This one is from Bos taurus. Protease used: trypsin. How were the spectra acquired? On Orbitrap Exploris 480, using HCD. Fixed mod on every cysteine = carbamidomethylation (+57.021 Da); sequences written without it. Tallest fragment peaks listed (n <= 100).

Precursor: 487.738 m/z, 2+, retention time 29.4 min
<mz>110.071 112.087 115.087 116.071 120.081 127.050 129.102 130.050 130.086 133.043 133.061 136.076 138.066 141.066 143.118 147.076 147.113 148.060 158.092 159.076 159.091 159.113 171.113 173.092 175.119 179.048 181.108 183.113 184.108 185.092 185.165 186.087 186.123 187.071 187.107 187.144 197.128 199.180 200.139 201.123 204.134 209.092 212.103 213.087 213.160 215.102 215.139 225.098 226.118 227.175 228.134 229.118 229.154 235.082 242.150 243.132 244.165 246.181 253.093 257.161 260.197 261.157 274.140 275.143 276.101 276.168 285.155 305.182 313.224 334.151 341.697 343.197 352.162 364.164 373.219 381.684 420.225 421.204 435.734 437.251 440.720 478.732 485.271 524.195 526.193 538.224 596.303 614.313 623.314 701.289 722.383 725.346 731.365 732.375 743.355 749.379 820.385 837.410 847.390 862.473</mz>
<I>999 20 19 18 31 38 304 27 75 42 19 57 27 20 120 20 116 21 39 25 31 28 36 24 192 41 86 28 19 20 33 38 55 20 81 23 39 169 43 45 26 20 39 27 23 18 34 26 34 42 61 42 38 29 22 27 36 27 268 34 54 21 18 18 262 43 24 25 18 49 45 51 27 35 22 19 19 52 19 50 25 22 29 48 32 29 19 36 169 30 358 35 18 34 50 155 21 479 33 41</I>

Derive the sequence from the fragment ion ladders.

The 2+ precursor at m/z 487.738 corresponds to a neutral mass of 973.461 Da.

y series from the C-terminal end, starting value H2O + H+ (19.018):
y1 175.119: +156.101 = R
y3 437.251: +262.132 = a gap that fits V + Y (order open)
y(n) 623.314: +186.063 = a gap that fits W, or A + D, or E + G (order open)
y(n) 722.383: +99.069 = V
y(n) 837.410: +115.027 = D
What remains between the final y ion and the whole peptide (MH+)? 137.06 = H

b series read N-terminus first; origin at a proton (1.007):
b2 253.093: +252.086 = a gap that fits D + H (order open)
b3 352.162: +99.069 = V
b(n) 538.224: +186.062 = a gap that fits W, or A + D, or E + G (order open)
b(n) 701.289: +163.065 = Y
How far from the last b ion to MH+ minus water? 255.17 = a gap that fits R + V (order open)

Joining the ladders at b 701.289 and y 175.119: 99.07 = V

The steps fix HDV<186.062>YVR, where a mass stands for residues that they leave open.

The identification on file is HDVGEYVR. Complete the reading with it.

Gap 186.062 -> GE (186.064)
Its calculated mass is 973.462 Da, and the precursor gives 973.461.

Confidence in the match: secure, 99%
Ion assignments:
* 110.071 = Imm-H
* 112.087 = Imm-R-NH3
* 136.076 = Imm-Y
* 158.092 = y1-NH3
* 159.076 = int GE-CO
* 175.119 = y1
* 187.071 = int GE
* 187.107 = int DV-CO
* 215.102 = int DV
* 225.098 = a2
* 235.082 = b2-H2O
* 253.093 = b2
* 257.161 = y2-NH3
* 334.151 = b3-H2O
* 352.162 = b3
* 420.225 = y3-NH3
* 437.251 = y3
* 478.732 = prec-H2O++
* 538.224 = b5
* 623.314 = y5
* 701.289 = b6
* 722.383 = y6
* 820.385 = y7-NH3
* 837.410 = y7